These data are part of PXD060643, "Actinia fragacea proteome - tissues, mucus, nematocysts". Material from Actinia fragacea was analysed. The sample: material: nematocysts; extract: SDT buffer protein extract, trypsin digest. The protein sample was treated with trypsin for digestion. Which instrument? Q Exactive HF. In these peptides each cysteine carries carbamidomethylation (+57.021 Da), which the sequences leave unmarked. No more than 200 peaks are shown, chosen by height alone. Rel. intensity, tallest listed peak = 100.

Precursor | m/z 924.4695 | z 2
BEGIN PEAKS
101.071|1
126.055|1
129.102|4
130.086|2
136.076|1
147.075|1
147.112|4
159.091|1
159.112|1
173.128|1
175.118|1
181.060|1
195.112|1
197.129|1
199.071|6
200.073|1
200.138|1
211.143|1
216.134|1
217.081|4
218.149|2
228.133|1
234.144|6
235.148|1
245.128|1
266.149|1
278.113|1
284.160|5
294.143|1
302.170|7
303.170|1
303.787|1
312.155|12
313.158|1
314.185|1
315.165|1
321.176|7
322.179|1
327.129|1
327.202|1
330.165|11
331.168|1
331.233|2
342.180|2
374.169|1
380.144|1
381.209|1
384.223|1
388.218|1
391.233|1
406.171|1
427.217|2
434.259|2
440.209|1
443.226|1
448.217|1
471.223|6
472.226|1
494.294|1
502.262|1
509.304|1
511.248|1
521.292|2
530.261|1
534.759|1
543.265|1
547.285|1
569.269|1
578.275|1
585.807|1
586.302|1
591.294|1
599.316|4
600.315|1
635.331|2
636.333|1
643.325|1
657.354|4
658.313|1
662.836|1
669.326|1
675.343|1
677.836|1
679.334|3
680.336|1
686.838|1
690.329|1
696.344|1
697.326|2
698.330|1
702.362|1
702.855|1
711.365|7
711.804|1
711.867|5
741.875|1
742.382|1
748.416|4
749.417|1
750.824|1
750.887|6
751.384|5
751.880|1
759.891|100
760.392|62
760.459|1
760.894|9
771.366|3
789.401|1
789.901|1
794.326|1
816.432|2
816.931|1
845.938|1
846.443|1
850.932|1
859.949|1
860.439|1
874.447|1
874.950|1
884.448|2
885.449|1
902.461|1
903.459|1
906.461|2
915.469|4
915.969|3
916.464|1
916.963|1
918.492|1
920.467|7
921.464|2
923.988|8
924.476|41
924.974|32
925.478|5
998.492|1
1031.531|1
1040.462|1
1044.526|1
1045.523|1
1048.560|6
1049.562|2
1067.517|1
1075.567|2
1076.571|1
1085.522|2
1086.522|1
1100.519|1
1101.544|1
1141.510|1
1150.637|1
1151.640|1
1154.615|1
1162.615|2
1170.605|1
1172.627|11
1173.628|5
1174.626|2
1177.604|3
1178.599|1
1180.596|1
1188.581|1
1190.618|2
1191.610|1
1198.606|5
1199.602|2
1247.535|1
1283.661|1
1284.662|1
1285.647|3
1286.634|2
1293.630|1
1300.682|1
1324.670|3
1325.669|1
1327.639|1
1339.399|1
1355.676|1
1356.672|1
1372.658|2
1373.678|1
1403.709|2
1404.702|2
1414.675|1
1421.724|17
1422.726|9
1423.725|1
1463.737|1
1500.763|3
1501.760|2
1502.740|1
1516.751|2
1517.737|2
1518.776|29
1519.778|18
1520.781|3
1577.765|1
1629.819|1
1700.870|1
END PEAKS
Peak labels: 147.11 y1 | 234.14 y2 | 321.18 y3 | 434.26 y4 | 521.29 y5 | 635.33 y6 | 748.42 y7 | 920.47 y9 | 1048.56 y10 | 1177.60 y11 | 1324.67 y12 | 662.84 y12^2 | 1421.72 y13 | 711.37 y13^2 | 1518.78 y14 | 759.89 y14^2 | 816.43 y15^2 | 859.95 y16^2 | 217.08 b2 | 330.17 b3 | 427.22 b4 | 1100.52 b10 | 1327.64 b12 | 1414.68 b13 | 129.10 y1-H2O | 130.09 y1-NH3 | 216.13 y2-H2O | 902.46 y9-H2O | 1031.53 y10-NH3 | 1403.71 y13-H2O | 702.36 y13-H2O^2 | 702.86 y13-NH3^2 | 1500.76 y14-H2O | 750.89 y14-H2O^2 | 1700.87 y16-H2O | 199.07 b2-H2O | 312.16 b3-H2O | 302.17 a3 | 915.47 parent-H2O^2 | 924.48 parent^2 | 195.11 internal PP | 200.14 internal LN-CO | 211.14 internal LP | 228.13 internal LN | 245.13 internal PF | 315.17 internal EKG | 342.18 internal PPF | 374.17 internal PFE | 471.22 internal PPFE | 502.26 internal PFEK | 599.32 internal PPFEK | 200.07 b2-H2O iso1 | 235.15 y2 iso1 | 313.16 b3-H2O iso1 | 322.18 y3 iso1 | 331.17 b3 iso1 | 472.23 internal PPFE iso1 | 600.32 internal PPFEK iso1 | 636.33 y6 iso1 | 711.87 y13^2 iso1 | 749.42 y7 iso1 | 751.38 y14-H2O^2 iso1 | 751.88 y14-H2O^2 iso2 | 760.39 y14^2 iso1 | 760.89 y14^2 iso2 | 816.93 y15^2 iso1 | 903.46 y9-H2O iso1 | 915.97 parent-H2O^2 iso1 | 916.46 parent-H2O^2 iso2 | 916.96 parent-H2O^2 iso3 | 921.46 y9 iso1 | 924.97 parent^2 iso1 | 925.48 parent^2 iso2 | 1049.56 y10 iso1 | 1178.60 y11 iso1 | 1325.67 y12 iso1 | 1404.70 y13-H2O iso1 | 1422.73 y13 iso1 | 1423.73 y13 iso2 | 1501.76 y14-H2O iso1 | 1519.78 y14 iso1 | 1520.78 y14 iso2
Peptide: (+42.01)-SSLPPFEKGDLNSLSSK 99%
Mods: acetylation on the N-terminus
Share of listed intensity explained: 77%
Cleavages seen: 15 of 16
Source protein: phosphoenolpyruvate carboxykinase (GTP) (LOC116303070, A0A6P8IMW7)
Measured neutral mass: 1846.924 Da
Stretches of unproven order: G9-D10